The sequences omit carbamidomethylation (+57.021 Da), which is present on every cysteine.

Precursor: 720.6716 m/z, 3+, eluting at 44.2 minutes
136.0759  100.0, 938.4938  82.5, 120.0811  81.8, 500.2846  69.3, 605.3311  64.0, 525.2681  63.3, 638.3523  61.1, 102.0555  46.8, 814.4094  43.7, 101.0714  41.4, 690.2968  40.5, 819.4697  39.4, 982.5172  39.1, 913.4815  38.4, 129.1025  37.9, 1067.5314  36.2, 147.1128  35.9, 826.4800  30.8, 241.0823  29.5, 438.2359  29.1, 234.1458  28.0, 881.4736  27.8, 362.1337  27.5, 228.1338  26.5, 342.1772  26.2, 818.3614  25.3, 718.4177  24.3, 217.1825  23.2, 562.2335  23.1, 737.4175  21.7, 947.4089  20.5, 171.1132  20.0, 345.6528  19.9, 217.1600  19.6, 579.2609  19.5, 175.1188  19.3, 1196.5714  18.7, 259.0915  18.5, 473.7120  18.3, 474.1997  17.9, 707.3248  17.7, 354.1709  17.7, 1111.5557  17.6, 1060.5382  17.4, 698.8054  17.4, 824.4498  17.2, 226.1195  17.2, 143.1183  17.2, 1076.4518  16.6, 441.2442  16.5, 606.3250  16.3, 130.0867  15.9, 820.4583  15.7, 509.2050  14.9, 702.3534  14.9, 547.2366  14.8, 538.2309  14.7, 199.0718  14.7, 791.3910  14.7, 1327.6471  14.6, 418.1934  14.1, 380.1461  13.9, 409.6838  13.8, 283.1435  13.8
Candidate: QGQHQQQEEEGGSVLSGFSK
Confidence: 0.99
PTMs: none | Formula: C89H138N28O35 | Calculated mass: 2158.9879 Da | Error: +2.3 ppm | Explained intensity: 55% | Cleavages seen: 14 of 19 | Residues the ladder does not order: Q1-Q5, G17-F18
Matched peaks:
m/z 101.07: a1
m/z 102.06: imm. E
m/z 120.08: imm. F
m/z 129.10: y1-H2O
m/z 130.09: y1-NH3
m/z 147.11: y1
m/z 234.15: y2
m/z 241.08: internal-EE-H2O
m/z 259.09: internal-EE
m/z 345.65: b6-NH3++
m/z 354.17: b6++
m/z 409.68: b7-NH3++
m/z 418.19: b7++
m/z 438.24: y4
m/z 441.24: y9++
m/z 473.71: b8-H2O++
m/z 474.20: b8-NH3++
m/z 525.27: y5
m/z 538.23: b9-H2O++
m/z 547.24: b9++
m/z 562.23: b5-NH3
m/z 579.26: b5
m/z 638.35: y6
m/z 690.30: b6-NH3
m/z 707.32: b6
m/z 737.42: y7
m/z 818.36: b15++
m/z 824.45: y8
m/z 881.47: y9
m/z 938.49: y10
m/z 947.41: b8-NH3
m/z 1067.53: y11
m/z 1076.45: b9-NH3
m/z 1196.57: y12

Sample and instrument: The protease here was trypsin. Fragmentation | HCD.